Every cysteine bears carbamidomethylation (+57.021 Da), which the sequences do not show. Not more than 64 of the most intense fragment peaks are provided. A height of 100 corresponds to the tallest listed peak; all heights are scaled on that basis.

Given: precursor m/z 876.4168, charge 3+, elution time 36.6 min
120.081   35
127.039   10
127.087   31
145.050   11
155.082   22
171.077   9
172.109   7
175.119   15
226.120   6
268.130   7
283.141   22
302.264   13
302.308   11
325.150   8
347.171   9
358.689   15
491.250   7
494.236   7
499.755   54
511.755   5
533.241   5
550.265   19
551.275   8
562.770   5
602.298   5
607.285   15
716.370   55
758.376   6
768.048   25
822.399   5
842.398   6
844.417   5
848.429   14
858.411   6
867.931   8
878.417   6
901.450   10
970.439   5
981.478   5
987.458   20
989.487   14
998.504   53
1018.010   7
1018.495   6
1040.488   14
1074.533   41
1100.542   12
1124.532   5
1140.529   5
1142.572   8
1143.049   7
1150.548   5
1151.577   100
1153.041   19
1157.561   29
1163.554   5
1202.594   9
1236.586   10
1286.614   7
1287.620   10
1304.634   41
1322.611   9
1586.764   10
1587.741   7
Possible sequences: {"KFPEDGSAPYGARYVGSM[Oxidation]VADVHR picked at isotope +2": "30%"}
Measured neutral mass: 2626.229 Da (M+2 peak)
Fragment annotation:
120.081   35 = imm(F)
127.039   10 = unassigned
127.087   31 = unassigned
145.050   11 = unassigned
155.082   22 = unassigned
171.077   9 = unassigned
172.109   7 = unassigned
175.119   15 = y1
226.120   6 = unassigned
268.130   7 = unassigned
283.141   22 = unassigned
302.264   13 = unassigned
302.308   11 = unassigned
325.150   8 = unassigned
347.171   9 = unassigned
358.689   15 = unassigned
491.250   7 = unassigned
494.236   7 = y9++
499.755   54 = unassigned
511.755   5 = unassigned
533.241   5 = unassigned
550.265   19 = unassigned
551.275   8 = unassigned
562.770   5 = unassigned
602.298   5 = unassigned
607.285   15 = unassigned
716.370   55 = unassigned
758.376   6 = y14-H2O++
768.048   25 = unassigned
822.399   5 = unassigned
842.398   6 = unassigned
844.417   5 = unassigned
848.429   14 = unassigned
858.411   6 = unassigned
867.931   8 = unassigned
878.417   6 = unassigned
901.450   10 = unassigned
970.439   5 = y9-NH3
981.478   5 = unassigned
987.458   20 = y9
989.487   14 = unassigned
998.504   53 = unassigned
1018.010   7 = unassigned
1018.495   6 = unassigned
1040.488   14 = unassigned
1074.533   41 = unassigned
1100.542   12 = unassigned
1124.532   5 = unassigned
1140.529   5 = unassigned
1142.572   8 = unassigned
1143.049   7 = unassigned
1150.548   5 = unassigned
1151.577   100 = unassigned
1153.041   19 = unassigned
1157.561   29 = b22++
1163.554   5 = unassigned
1202.594   9 = unassigned
1236.586   10 = unassigned
1286.614   7 = unassigned
1287.620   10 = unassigned
1304.634   41 = unassigned
1322.611   9 = unassigned
1586.764   10 = unassigned
1587.741   7 = unassigned

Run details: The sample derives from Homo sapiens. The protein sample was treated with trypsin for digestion. Peptides were fragmented with HCD and the spectra were recorded on Q Exactive HF.